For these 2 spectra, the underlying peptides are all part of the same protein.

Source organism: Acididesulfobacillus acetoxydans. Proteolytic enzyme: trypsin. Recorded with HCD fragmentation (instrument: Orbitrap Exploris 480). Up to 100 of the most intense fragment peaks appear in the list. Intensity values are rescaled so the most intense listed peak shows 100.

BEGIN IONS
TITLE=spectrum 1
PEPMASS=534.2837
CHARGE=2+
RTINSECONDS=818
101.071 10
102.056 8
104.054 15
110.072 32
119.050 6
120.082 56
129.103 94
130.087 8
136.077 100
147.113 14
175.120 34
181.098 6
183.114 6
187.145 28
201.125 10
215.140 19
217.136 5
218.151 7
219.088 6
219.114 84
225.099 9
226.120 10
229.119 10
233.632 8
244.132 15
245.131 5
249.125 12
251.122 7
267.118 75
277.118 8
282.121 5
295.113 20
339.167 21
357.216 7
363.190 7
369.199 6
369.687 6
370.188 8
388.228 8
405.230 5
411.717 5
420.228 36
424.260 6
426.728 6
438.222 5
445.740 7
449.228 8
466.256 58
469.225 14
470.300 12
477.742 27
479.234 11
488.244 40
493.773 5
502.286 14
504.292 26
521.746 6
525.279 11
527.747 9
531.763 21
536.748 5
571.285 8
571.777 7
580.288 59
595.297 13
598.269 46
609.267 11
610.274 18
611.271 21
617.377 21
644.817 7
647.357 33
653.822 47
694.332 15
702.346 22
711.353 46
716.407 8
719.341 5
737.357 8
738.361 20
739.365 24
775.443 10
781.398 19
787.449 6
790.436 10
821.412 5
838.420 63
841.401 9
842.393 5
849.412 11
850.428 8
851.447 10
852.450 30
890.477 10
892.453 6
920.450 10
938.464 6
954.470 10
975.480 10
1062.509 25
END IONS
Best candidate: LDKIEM(+15.99)FR, very strong
Ion assignments:
175.120,y1
469.225,y3
598.269,y4
711.353,y5
420.228,y6 2+
954.470,y7
477.742,y7 2+
229.119,b2
357.216,b3
470.300,b4
647.357,y5-CH4SO
694.332,y5-NH3
388.228,y6-CH4SO 2+
411.717,y6-NH3 2+
890.477,y7-CH4SO
445.740,y7-CH4SO 2+
438.222,b7-H2O 2+
201.125,a2
502.286,precursor-CH4SO 2+
525.279,precursor-H2O 2+
102.056,imm(E)
104.054,imm(M)
120.082,imm(F)

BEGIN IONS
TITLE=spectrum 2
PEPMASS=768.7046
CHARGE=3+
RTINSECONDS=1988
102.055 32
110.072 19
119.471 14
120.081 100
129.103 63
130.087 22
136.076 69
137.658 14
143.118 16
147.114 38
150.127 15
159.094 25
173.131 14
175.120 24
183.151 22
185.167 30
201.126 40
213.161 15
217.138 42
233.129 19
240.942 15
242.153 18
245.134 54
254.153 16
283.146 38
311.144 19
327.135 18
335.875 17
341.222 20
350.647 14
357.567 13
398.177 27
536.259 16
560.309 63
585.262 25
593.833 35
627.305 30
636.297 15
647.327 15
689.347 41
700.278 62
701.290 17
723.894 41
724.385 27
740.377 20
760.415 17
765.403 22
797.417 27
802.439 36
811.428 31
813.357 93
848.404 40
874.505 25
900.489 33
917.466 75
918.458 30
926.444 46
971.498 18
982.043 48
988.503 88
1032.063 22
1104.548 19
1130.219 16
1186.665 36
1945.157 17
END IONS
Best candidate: THM(+15.99)AQDIIENFADLEGQEVK, very strong
Ion assignments:
147.114,y1
560.309,y5
689.347,y6
802.439,y7
917.466,y8
988.503,y9
700.278,b6
350.647,b6 2+
813.357,b7
926.444,b8
129.103,y1-H2O
130.087,y1-NH3
398.177,b7-H2O 2+
102.055,imm(E)
110.072,imm(H)
120.081,imm(F)

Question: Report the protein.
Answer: Lysine--tRNA ligase (lysS, A0A8S0W1U6).

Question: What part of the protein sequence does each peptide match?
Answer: LDKIEMFR (12-19), THMAQDIIENFADLEGQEVK (33-52).

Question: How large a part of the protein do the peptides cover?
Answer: 28 of 492 residues (6%).